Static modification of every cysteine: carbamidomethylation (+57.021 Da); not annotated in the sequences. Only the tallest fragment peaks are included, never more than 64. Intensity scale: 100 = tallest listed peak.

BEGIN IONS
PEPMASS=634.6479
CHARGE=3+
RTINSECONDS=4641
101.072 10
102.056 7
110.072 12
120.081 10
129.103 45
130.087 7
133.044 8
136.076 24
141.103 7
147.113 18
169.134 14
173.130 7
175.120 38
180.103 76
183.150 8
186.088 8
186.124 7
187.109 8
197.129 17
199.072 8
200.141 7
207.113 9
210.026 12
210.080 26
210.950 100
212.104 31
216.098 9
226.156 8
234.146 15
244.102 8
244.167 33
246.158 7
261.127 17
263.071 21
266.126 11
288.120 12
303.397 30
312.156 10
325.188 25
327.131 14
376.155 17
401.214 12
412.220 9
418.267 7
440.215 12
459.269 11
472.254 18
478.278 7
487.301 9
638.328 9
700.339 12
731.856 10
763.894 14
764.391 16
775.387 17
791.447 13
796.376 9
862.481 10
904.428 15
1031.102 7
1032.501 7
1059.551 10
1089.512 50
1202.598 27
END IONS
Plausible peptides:
1) IM[Oxidation]DPNIIGQEH[Oxidation]YNVAR	40%
Peak labels: 101.072 = immonium Q; 102.056 = immonium E; 110.072 = immonium H; 136.076 = immonium Y; 175.120 = y1; 197.129 = b2-CH4SO; 246.158 = y2; 261.127 = b2; 312.156 = b3-CH4SO; 325.188 = int(PNI); 327.131 = int(DPN); 376.155 = b3; 440.215 = int(DPNI); 459.269 = y4; 700.339 = b6; 763.894 = y13++; 764.391 = y13++ 13C; 775.387 = y6; 904.428 = y7; 1032.501 = y8; 1089.512 = y9; 1202.598 = y10

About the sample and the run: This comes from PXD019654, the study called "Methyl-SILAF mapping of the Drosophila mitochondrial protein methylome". The specimen is from Drosophila melanogaster. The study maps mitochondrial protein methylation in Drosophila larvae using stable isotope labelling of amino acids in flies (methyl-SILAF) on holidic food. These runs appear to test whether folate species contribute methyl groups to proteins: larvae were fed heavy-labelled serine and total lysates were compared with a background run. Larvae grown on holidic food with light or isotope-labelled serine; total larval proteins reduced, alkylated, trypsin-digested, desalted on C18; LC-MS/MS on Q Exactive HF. Enzyme used for proteolysis: trypsin. MS/MS fragmentation: HCD.